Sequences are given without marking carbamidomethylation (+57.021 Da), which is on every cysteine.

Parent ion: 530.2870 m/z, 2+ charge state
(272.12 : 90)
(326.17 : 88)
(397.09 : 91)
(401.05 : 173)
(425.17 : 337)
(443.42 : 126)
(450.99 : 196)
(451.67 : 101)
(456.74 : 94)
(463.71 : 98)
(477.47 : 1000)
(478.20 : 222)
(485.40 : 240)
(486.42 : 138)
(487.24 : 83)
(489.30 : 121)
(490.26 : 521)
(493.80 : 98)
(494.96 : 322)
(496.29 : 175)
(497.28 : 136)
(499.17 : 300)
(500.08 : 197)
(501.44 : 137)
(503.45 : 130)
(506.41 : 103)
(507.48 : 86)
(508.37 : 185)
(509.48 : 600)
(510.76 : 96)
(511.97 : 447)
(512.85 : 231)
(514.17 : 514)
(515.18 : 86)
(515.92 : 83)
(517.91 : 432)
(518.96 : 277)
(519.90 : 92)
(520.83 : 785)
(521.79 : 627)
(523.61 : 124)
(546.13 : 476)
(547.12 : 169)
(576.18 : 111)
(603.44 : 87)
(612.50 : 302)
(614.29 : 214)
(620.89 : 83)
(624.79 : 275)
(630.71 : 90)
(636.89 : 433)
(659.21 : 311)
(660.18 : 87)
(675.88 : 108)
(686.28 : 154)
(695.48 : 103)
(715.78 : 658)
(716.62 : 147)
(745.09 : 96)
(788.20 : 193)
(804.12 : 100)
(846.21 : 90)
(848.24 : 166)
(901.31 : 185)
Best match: SALELGDLNK
Estimated confidence: confident
Modified residues: none | Formula: C45H78N12O17 | Theoretical neutral mass: 1058.5608 Da | Mass error: -1.3 ppm | Explained intensity: 23% | Organism: Ceratopteris richardii | Precursor neutral mass: 1058.559 Da | Order not shown by the fragments: S1-A2, L8-K10
Annotation: 272.12 -> b3; 401.05 -> b4; 489.30 -> y4; 514.17 -> b5; 515.18 -> b5 13C; 520.83 -> precursor-18^2; 546.13 -> y5; 547.12 -> y5 13C; 659.21 -> y6; 660.18 -> y6 13C; 686.28 -> b7; 788.20 -> y7; 901.31 -> y8

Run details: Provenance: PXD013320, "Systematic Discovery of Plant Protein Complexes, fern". Species sampled: Ceratopteris richardii. The sample: run type: fraction series; material: frond extract; extract: native extract, size exclusion chromatography. Proteins were subjected to digestion with trypsin. Instrument of acquisition: Orbitrap Fusion. Fragment masses are of low resolution, good to about 0.5 m/z.